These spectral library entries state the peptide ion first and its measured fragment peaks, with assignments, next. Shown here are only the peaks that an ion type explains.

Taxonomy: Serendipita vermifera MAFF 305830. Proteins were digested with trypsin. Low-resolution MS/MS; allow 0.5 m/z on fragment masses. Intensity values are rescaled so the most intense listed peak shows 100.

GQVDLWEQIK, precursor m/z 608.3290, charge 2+
186.0 12 b2
260.2 9 y2
285.3 17 b3
370.2 8 y3-18
382.2 5 b4-18
388.4 3 y3
400.4 11 b4
495.4 4 b5-18
513.2 32 b5
514.4 2 b5 isotope
517.5 50 y4
599.1 46 prec-18(2+)
682.4 8 b6-17
683.5 4 b6-17 isotope
699.5 28 b6
703.4 100 y5
704.4 7 y5 isotope
816.4 22 y6
817.4 12 y6 isotope
828.2 14 b7
829.1 7 b7 isotope
931.5 80 y7
932.6 31 y7 isotope
939.5 6 b8-17
956.5 11 b8
1030.5 55 y8
1031.6 35 y8 isotope
1052.5 7 b9-17
1069.6 46 b9
1070.5 18 b9 isotope
Match confidence: almost certain

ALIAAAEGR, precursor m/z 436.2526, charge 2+
175.1 6 y1
185.2 39 b2
232.2 59 y2
270.3 6 a3
298.3 19 b3
344.3 89 y7(2+)
361.2 33 y3
362.3 12 y3 isotope
369.3 15 b4
427.5 71 prec-18(2+)
503.4 66 y5
504.5 7 y5 isotope
511.4 10 b6
574.4 89 y6
575.5 17 y6 isotope
640.4 6 b7
687.4 100 y7
Match confidence: almost certain

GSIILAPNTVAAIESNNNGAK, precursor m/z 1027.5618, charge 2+
343.2 5 a4
484.3 5 b5
503.1 9 y5
555.4 13 b6
750.4 21 y15(2+)
766.5 9 b8
833.3 90 y8
946.6 29 y19-18(2+) or y9
955.4 8 y19(2+)
966.4 31 b10
1088.5 43 y11
1089.6 7 y11 isotope
1108.8 13 b12
1203.5 4 b13-18
1385.5 13 y14-17
1482.7 43 y15-17
1499.6 100 y15
1500.6 26 y15 isotope
Match confidence: highly likely

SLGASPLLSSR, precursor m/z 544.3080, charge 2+
173.2 6 a2
201.3 5 b2
258.3 4 b3
262.3 2 y2
301.3 5 a4
329.3 6 b4
349.3 5 y3
398.3 10 b5-18
399.2 4 b5-18 isotope
416.3 13 b5
417.3 2 b5 isotope
435.6 11 y9-18(2+)
462.3 5 y4
535.5 100 prec-18(2+)
672.4 35 y6
673.5 9 y6 isotope
759.4 26 y7
760.5 13 y7 isotope
830.6 2 y8
869.6 4 y9-18
870.4 2 y9-18 isotope
887.5 47 y9
888.5 14 y9 isotope
Match confidence: almost certain

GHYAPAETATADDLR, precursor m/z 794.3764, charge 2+
288.1 21 y2
340.2 13 b3-18
358.0 33 b3
429.2 19 b4
597.1 7 b6
1159.5 100 y11
1160.6 37 y11 isotope
1230.6 45 y12
1231.4 13 y12 isotope
1300.5 17 b13
1393.7 30 y13
1394.6 15 y13 isotope
1413.5 10 b14
Match confidence: almost certain